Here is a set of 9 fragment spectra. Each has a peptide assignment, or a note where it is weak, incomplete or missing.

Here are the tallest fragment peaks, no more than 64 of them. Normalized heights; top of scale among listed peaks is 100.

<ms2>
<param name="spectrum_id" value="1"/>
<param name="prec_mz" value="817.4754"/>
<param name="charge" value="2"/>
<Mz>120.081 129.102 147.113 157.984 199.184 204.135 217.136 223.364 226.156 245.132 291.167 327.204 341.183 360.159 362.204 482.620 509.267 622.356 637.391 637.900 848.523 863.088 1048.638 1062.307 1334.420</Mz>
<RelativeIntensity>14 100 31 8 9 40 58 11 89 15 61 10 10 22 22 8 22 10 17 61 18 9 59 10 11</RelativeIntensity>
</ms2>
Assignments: {"y1 +K": 147.11, "y2 +G": 204.14, "y3 +S": 291.17, "y4 +A": 362.20, "y5 +F": 509.27, "y6 +L": 622.36, "y8 +IL": 848.52, "y10 +TV": 1048.64, "b2 +ML": 245.13, "b3 +D": 360.16, "y1-H2O": 129.10, "a2": 217.14, "int PK": 226.16, "int PKT": 327.20, "int DPK": 341.18, "F immonium": 120.08}
Sequences that fit:
1. MLDPKTVILLFASGK picked at isotope +1 (confident, 99%)
Formula: C76H129N17O20S
Theoretical neutral mass: 1631.9321 Da
Neutral mass: 1632.936 Da (M+1 peak)

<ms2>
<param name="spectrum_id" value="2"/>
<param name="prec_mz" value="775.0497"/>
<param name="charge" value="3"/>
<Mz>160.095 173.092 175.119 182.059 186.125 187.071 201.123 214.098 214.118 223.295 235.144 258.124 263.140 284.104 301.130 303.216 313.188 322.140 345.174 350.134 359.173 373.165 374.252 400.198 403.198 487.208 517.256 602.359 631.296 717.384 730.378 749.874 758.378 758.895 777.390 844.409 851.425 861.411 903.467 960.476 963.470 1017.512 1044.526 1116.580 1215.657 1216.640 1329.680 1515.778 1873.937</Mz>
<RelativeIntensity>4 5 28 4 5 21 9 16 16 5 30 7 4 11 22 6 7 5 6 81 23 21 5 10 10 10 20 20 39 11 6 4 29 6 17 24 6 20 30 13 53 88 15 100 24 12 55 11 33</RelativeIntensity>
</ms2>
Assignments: {"y1 +R": 175.12, "y2 +K": 303.22, "y3 +A": 374.25, "y5 +EV": 602.36, "y6 +D": 717.38, "y7 +W": 903.47, "y8 +N": 1017.51, "y9 +V": 1116.58, "y10 +V": 1215.66, "y11 +N": 1329.68, "y12 +W": 1515.78, "y12++": 758.38, "y13++ +W": 851.43, "y15 +TA": 1873.94, "b2 +AD": 187.07, "b3 +Y": 350.13, "y12-NH3++": 749.87, "a3": 322.14, "int TA": 173.09, "int NV-CO": 186.13, "int VT": 201.12, "int NV": 214.12, "int YV-CO": 235.14, "int AW": 258.12, "int YV": 263.14, "int WN": 301.13, "int NVV": 313.19, "int TAW": 359.17, "int WW": 373.17, "int WNV": 400.20, "int WWN": 487.21}
Sequences that fit:
1. ADYVTAWWNVVNWDEVAKR picked at isotope +1 (confident, 99%)
Formula: C108H152N28O30
Theoretical neutral mass: 2321.1229 Da
Neutral mass: 2322.127 Da (M+1 peak)

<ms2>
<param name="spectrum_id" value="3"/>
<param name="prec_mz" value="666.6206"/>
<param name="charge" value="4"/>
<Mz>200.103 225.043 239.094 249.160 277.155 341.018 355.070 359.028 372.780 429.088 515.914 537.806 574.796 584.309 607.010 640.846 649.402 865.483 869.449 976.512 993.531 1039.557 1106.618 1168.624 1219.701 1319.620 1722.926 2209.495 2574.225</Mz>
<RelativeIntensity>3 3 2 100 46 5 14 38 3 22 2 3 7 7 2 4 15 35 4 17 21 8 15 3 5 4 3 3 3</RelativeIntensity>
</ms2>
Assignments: {"y6": 649.40, "y8 +SE": 865.48, "y9 +Q": 993.53, "y10 +L": 1106.62, "y11 +L": 1219.70, "b2 +YL": 277.16, "y9-NH3": 976.51, "a2": 249.16, "int AQ": 200.10}
Sequences that fit:
1. YLVGTTRPEQVAQLLQSEGVKFAK picked at isotope +1 (probable, 90%)
Formula: C120H196N32O36
Theoretical neutral mass: 2661.4490 Da
Neutral mass: 2662.453 Da (M+1 peak)

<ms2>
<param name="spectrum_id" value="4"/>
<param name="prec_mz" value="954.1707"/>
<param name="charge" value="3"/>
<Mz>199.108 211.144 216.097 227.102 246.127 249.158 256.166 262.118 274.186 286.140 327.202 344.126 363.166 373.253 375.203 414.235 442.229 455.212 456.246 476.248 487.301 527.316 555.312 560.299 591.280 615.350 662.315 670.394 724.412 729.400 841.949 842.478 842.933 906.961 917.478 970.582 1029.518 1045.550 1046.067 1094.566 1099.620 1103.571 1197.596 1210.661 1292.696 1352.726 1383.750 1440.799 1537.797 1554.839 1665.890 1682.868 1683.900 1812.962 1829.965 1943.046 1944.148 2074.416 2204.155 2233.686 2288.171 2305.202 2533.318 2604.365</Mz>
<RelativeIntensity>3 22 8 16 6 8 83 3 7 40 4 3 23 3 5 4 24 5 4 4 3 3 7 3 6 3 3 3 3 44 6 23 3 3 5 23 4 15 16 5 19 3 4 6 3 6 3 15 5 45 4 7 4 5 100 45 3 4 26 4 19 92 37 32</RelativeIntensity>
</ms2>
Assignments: {"y2 +VR": 274.19, "y3 +V": 373.25, "y4 +N": 487.30, "y5 +Q": 615.35, "y6 +N": 729.40, "y7 +I": 842.48, "y8 +K": 970.58, "y9 +E": 1099.62, "y12 +GNI": 1383.75, "y13 +G": 1440.80, "y14 +N": 1554.84, "y15 +Q": 1682.87, "y15++": 841.95, "y16 +F": 1829.97, "y17 +I": 1943.05, "y18++ +F": 1045.55, "y19 +N": 2204.16, "y20 +T": 2305.20, "y22 +DI": 2533.32, "y23 +A": 2604.37, "b3 +GVV": 256.17, "b4 +A": 327.20, "b5 +D": 442.23, "b6 +I": 555.31, "b9 +TNF": 917.48, "y14-NH3": 1537.80, "y15-NH3": 1665.89, "y16-NH3": 1812.96, "y16-NH3++": 906.96, "y20-NH3": 2288.17, "a5": 414.24, "a6": 527.32, "int TN": 216.10, "int NF": 262.12, "int VAD": 286.14, "int TNF": 363.17, "int NFI": 375.20, "int ITNF": 476.25}
Sequences that fit:
1. GVVADITNFIFQNGGNIEKINQNVVR picked at isotope +1 (probable, 85%)
Formula: C126H203N37O39
Theoretical neutral mass: 2858.5039 Da
Neutral mass: 2859.490 Da (M+1 peak)

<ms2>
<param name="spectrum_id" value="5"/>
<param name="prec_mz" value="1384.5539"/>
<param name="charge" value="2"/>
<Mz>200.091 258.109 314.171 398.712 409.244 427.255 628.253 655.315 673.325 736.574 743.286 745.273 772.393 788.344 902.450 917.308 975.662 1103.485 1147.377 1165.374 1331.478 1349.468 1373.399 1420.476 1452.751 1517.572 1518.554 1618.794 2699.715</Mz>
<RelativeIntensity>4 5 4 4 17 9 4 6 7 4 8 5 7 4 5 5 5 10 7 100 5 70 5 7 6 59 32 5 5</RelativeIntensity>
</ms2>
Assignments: {"y12": 1165.37, "y14 +PS": 1349.47, "y15 +A": 1420.48, "y16 +P": 1517.57, "b3 +ELA": 314.17, "b4 +L": 427.26, "b6 +MD": 673.33, "b7 +V": 772.39, "b10 +ESD": 1103.49, "y12-H2O": 1147.38, "b4-H2O": 409.24, "b6-H2O": 655.32}
Sequences that fit:
1. ELALMDVESDM(ox)PAPSPSSGDDGEGDDD picked at isotope +1 (probable, 90%)
Formula: C109H167N27O53S2
Theoretical neutral mass: 2766.0644 Da
Neutral mass: 2767.093 Da (M+1 peak)

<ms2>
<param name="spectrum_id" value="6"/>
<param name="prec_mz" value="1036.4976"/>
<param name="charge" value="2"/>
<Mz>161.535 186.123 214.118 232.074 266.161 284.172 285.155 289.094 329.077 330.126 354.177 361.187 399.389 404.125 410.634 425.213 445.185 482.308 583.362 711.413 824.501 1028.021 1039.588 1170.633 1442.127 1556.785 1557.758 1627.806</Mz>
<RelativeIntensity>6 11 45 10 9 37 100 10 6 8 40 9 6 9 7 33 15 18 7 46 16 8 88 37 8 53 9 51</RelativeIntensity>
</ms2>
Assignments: {"y2 +HK": 284.17, "y4 +VV": 482.31, "y5 +T": 583.36, "y7 +GA": 711.41, "y8 +L": 824.50, "y10 +SQ": 1039.59, "y11 +M": 1170.63, "y15": 1556.79, "y16 +A": 1627.81, "b2 +(carb)-GL": 214.12, "b3 +A": 285.16, "b4 +C(cam)": 445.19, "y2-H2O": 266.16, "a2": 186.12, "int AC(cam)": 232.07, "int C(cam)AG": 289.09, "int C(cam)AGD": 404.13}
Sequences that fit:
1. (carb)-GLAC(cam)AGDDVMSQLGATVVHK (probable, 85%)
Formula: C85H142N26O30S2
Theoretical neutral mass: 2070.9827 Da
Neutral mass: 2070.981 Da

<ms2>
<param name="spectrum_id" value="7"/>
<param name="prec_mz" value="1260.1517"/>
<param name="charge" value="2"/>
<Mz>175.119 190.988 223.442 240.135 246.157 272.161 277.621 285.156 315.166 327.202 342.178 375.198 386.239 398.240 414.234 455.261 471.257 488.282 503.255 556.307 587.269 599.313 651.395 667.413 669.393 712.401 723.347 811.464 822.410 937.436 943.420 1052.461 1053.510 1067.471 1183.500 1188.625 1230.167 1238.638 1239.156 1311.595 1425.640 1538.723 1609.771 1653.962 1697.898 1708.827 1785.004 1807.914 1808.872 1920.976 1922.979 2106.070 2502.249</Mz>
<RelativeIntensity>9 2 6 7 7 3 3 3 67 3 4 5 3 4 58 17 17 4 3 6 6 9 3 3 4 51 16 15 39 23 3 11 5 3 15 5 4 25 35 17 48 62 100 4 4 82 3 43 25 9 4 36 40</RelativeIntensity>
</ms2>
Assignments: {"y1 +R": 175.12, "y2 +A": 246.16, "y3 +E": 375.20, "y4 +Q": 503.26, "y6 +GY": 723.35, "y7 +V": 822.41, "y8 +D": 937.44, "y9 +D": 1052.46, "y10 +M": 1183.50, "y11 +K": 1311.60, "y12 +N": 1425.64, "y13 +L": 1538.72, "y14 +A": 1609.77, "y15 +V": 1708.83, "y16 +V": 1807.91, "y17 +I": 1920.98, "y19 +GQ": 2106.07, "b3 +(carb)-TLG": 315.17, "b4 +V": 414.23, "b5 +G": 471.26, "b6 +Q": 599.31, "b7 +I": 712.40, "b8 +V": 811.46, "b16": 1697.90, "b2-H2O": 240.14, "a4": 386.24, "int VGQ": 285.16, "int LGVG": 327.20, "int GVGQ": 342.18, "int VGQI": 398.24}
Sequences that fit:
1. (carb)-TLGVGQIVVALNKMDDVGYQEAR (probable, 90%)
Formula: C108H179N31O36S
Theoretical neutral mass: 2518.2850 Da
Neutral mass: 2518.289 Da

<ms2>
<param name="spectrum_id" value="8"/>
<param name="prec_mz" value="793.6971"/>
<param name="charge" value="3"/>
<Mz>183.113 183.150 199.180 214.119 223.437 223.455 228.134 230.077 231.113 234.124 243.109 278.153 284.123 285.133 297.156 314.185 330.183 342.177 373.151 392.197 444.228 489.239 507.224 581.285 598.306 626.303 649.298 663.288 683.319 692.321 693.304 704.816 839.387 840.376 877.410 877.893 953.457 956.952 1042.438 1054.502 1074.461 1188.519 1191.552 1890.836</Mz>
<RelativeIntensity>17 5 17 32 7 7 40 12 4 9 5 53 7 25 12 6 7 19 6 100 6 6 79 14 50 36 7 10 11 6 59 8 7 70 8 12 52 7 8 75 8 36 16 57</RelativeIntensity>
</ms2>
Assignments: {"y2 +MK": 278.15, "y3 +N": 392.20, "y4 +N(deam)": 507.22, "y5 +W": 693.30, "y6 +F": 840.38, "y7 +L": 953.46, "y8 +T": 1054.50, "y9 +H": 1191.55, "y16": 1890.84, "b3 +GAV": 228.13, "b4 +N": 342.18, "b5 +F": 489.24, "b6 +H": 626.30, "b7 +G": 683.32, "b11": 1074.46, "b12 +N": 1188.52, "b13++ +H": 663.29, "b14-H2O++": 704.82, "a6": 598.31, "int VN": 214.12, "int N(deam)N": 230.08, "int FH": 285.13}
Sequences that fit:
1. GAVNFHGGGYNNHTLFWN(deam)NMK (probable, 90%)
2. GAVNFHGGGYNNHTLFWNN(deam)MK (unlikely, 10%)
Formula: C107H147N31O30S
Theoretical neutral mass: 2378.0651 Da
Neutral mass: 2378.069 Da

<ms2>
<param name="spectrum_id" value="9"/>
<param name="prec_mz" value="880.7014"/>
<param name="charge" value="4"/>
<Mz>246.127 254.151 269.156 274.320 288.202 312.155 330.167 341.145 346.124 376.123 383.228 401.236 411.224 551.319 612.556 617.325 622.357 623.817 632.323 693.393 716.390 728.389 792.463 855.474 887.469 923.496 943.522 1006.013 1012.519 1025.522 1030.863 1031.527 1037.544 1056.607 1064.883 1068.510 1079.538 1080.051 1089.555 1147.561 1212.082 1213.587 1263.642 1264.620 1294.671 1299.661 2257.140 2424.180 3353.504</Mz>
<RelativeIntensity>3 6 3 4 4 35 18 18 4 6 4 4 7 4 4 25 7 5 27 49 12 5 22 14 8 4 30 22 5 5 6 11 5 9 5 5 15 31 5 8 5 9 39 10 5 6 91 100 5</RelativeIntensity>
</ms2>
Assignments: {"y2 +LR": 288.20, "y5 +AEE": 617.33, "y6 +V": 716.39, "y8 +NL": 943.52, "y9 +L": 1056.61, "y23++": 1294.67, "y28+++": 1030.86, "b3 +ESL": 330.17, "b3-H2O": 312.16, "b4-H2O": 411.22}
Sequences that fit:
1. ESLVENSTASQHGC(cam)HIIVGTKDVLNLVAEELR picked at isotope +1 (possible, 55%)
2. ESLVEN(deam)STASQHGC(cam)HIIVGTKDVLNLVAEELR (unlikely, 30%)
Neutral mass: 3518.776 Da (M+1 peak)

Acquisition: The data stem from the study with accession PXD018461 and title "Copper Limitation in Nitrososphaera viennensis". The sample originates from Nitrososphaera viennensis EN76. The study examines how the soil ammonia-oxidizing archaeon Nitrososphaera viennensis responds to copper limitation induced by the chelator TETA. Transcriptomics compared copper-limited and copper-replete cultures. Proteomics covered only two copper-limited cultures harvested on day 13, with no control proteomes. For digestion, trypsin was used. Instrument of acquisition: Q Exactive Plus. Note that fragments of known charge are reported as if singly charged.